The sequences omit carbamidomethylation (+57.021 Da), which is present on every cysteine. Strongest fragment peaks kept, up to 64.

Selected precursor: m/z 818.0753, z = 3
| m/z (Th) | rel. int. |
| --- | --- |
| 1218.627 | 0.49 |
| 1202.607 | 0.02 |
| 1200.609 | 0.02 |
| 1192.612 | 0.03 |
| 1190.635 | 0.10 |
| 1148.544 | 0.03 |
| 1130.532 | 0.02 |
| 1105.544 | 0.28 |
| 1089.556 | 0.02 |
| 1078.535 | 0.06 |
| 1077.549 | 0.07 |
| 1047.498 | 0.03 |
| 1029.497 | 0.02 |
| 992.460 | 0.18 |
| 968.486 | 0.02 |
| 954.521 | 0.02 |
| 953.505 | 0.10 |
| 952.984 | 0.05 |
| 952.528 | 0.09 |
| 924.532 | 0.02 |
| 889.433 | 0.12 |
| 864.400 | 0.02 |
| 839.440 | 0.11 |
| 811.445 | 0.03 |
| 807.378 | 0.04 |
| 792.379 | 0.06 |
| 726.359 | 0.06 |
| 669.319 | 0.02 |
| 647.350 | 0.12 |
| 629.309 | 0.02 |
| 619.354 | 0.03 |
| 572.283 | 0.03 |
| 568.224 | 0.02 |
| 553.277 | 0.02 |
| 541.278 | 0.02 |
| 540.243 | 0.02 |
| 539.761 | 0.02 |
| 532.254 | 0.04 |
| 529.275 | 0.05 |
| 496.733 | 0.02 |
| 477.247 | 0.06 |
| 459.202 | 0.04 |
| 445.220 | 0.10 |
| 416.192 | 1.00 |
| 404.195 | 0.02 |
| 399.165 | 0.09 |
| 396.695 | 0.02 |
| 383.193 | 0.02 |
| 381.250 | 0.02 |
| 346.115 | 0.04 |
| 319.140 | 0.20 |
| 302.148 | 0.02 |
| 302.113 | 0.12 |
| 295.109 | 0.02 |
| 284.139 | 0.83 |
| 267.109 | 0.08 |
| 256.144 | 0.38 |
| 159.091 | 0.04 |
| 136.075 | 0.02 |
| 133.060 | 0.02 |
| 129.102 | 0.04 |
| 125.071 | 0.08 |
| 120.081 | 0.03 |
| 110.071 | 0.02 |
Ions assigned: y7 792.38; y7^2 396.70; y8 889.43; y8^2 445.22; y10 1047.50; y11 1148.54; b2 295.11; b4 568.22; b9^2 539.76; y10-H2O 1029.50; y11-H2O 1130.53; immonium F 120.08
Best match: FM(ox)CLKPGDLILTGTPPGVGCFR
P(correct): 90%
Modifications: oxidation on M2
Molecular formula: C109H174N28O30S3
Error: -2.9 ppm
Share of listed intensity explained: 8%
Measured neutral mass: 2451.204 Da

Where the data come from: Sample from Dreissena rostriformis bugensis. Proteolysis: trypsin. Mass spectrometer used: Q Exactive HF-X.